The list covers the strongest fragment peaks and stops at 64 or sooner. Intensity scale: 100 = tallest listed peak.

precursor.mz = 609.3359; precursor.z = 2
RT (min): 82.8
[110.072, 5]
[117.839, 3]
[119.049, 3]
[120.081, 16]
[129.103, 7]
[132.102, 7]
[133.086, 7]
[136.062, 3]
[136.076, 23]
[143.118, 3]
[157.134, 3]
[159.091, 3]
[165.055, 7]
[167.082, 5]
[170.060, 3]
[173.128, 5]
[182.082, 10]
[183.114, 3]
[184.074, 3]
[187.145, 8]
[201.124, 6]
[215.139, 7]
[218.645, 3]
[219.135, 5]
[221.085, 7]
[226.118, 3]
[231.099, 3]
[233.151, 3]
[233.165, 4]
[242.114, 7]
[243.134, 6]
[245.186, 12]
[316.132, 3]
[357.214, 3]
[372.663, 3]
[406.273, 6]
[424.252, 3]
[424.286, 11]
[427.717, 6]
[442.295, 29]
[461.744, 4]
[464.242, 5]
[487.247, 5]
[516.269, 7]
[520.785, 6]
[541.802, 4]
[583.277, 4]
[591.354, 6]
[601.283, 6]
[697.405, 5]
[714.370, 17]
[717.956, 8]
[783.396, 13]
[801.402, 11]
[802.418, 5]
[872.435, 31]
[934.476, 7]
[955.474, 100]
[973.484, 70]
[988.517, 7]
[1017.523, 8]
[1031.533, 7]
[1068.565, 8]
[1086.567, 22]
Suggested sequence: KEVEDLSATLL (prob. 99%)
Elemental formula: C53H92N12O20; Error: +1.8 ppm; Measured neutral mass: 1216.657 Da; Order not shown by the fragments: K1-V3, E4-D5
Peak labels:
132.102: y(1)
245.186: y(2)
357.214: b(3)
601.283: b(5)
714.370: b(6)
801.402: b(7)
872.435: b(8)
973.484: b(9)
487.247: b(9)^2+
1086.567: b(10)
583.277: b(5)-18
783.396: b(7)-18
427.717: b(8)-18^2+
955.474: b(9)-18
1068.565: b(10)-18
173.128: internal-LS-28
183.114: internal-LS-18
187.145: internal-TL-28
201.124: internal-LS
215.139: internal-TL

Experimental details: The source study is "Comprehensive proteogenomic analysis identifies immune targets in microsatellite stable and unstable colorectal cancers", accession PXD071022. The sample derives from Homo sapiens. The peptides were analyzed without enzymatic digestion. Run on Orbitrap Ascend.